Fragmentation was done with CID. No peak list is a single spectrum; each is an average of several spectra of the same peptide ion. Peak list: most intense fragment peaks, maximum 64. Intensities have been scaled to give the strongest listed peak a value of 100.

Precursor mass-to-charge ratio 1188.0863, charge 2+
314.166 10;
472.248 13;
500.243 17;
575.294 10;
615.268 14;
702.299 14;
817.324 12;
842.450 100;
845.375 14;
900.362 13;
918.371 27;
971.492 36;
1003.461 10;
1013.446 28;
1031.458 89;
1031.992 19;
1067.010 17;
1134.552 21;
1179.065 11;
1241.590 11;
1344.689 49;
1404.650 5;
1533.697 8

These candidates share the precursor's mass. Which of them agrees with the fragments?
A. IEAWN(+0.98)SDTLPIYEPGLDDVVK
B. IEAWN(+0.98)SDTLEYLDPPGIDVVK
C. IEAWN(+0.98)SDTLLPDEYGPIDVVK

A = IEAWN(+0.98)SDTLPIYEPGLDDVVK. Looking at matched b and y ions, we get 16 for A, 9 for B and 11 for C.

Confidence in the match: confident, 99%
Annotated peaks: y5 at 575.29 | y8 at 842.45 | y9 at 971.49 | y10 at 1134.55 | y12 at 1344.69 | y19^2 at 1067.01 | b3 at 314.17 | b4 at 500.24 | b5 at 615.27 | b6 at 702.30 | b7 at 817.32 | b8 at 918.37 | b9 at 1031.46 | b11 at 1241.59 | b12 at 1404.65 | b13 at 1533.70 | b8-H2O at 900.36 | b9-H2O at 1013.45 | a4 at 472.25 | a9 at 1003.46 | p-H2O^2 at 1179.07